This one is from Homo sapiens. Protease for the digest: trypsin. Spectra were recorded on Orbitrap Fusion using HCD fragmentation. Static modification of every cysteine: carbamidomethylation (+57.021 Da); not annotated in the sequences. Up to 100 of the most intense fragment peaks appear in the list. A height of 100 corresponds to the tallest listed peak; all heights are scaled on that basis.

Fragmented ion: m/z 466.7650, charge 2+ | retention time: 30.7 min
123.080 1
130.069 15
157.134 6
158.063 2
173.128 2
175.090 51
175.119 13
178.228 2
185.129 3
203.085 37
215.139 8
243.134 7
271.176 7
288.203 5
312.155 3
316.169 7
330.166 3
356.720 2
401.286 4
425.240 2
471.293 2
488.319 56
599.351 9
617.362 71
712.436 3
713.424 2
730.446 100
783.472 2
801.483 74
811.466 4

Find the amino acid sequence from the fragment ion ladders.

Precursor m/z 466.7650 at 2+ works out to 931.515 Da neutral mass.

y ladder, starting at 19.018 for water plus a proton, read from the C-terminus:
y1 175.119: +156.101 = R
y2 288.203: +113.084 = L/I
y3 401.286: +113.083 = L/I
y4 488.319: +87.033 = S
y5 617.362: +129.043 = E
y6 730.446: +113.084 = L/I
y7 801.483: +71.037 = A
MH+ - last y ion: 131.04 = M

b series, read from the N-terminus, starting from a proton (1.007):
b2 203.085: +202.078 = perhaps A + M, or D + S, or T + T (order unknown)
b3 316.169: +113.084 = L/I

Spectrum assigned to MALESILR (calc. 931.516 Da). The mass differences alone cannot distinguish L from I.

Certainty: 0.99
Marked peaks: y(1) at 175.119, y(2) at 288.203, y(3) at 401.286, y(4) at 488.319, y(5) at 617.362, y(6) at 730.446, y(7) at 801.483, b(2) at 203.085, b(3) at 316.169, y(2)-NH3 at 271.176, y(4)-NH3 at 471.293, y(5)-H2O at 599.351, y(6)-H2O at 712.436, y(6)-NH3 at 713.424, y(6)-H2O(2+) at 356.720, y(7)-H2O at 783.472, a(2) at 175.090, int AL-CO at 157.134, int AL at 185.129, int LE-CO at 215.139, int LE at 243.134, int LES-H2O at 312.155, int LES at 330.166